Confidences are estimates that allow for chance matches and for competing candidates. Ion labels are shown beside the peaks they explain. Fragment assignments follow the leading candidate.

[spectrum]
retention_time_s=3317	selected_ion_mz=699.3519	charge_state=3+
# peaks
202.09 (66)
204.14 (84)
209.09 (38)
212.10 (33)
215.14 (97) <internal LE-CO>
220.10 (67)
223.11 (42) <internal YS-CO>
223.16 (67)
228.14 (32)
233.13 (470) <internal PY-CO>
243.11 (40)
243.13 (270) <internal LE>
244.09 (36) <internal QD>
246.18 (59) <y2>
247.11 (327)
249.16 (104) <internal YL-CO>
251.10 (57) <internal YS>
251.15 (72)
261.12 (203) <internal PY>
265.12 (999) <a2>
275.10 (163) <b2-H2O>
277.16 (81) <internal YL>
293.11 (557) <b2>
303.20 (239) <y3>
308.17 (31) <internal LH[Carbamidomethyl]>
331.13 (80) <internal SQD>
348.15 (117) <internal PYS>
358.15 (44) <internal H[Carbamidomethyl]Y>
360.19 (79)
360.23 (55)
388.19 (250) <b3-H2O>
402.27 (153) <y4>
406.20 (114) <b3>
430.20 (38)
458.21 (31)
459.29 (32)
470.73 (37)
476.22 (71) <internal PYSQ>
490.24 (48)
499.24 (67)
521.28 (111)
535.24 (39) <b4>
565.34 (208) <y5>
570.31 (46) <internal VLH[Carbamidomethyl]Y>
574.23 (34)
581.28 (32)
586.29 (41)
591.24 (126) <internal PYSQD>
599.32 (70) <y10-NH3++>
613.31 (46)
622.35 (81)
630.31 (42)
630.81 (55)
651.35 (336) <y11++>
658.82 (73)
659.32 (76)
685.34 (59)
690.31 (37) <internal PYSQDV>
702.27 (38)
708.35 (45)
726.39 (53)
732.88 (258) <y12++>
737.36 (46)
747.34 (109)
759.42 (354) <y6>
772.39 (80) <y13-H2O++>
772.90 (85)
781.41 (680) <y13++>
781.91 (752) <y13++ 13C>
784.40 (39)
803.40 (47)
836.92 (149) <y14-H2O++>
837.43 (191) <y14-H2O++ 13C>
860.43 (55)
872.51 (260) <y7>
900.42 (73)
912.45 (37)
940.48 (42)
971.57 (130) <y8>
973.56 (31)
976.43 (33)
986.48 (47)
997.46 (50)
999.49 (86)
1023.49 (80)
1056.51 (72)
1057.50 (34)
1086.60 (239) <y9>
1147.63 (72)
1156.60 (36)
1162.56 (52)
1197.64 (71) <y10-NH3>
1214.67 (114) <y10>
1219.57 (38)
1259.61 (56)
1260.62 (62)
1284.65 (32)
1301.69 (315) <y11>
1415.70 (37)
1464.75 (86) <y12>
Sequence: EYLEPYSQDVLH[Carbamidomethyl]YVGVK
Estimated confidence: likely, 70%
Lower-ranked matches: none
Observed mass: 2095.034 Da

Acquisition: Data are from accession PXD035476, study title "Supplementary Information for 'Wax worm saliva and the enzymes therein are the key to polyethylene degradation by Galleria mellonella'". Origin (species): Galleria mellonella. Experimental condition: material: saliva; time: larva; medium: beeswax. Peptides were generated by digestion with trypsin. Instrument | Q Exactive HF.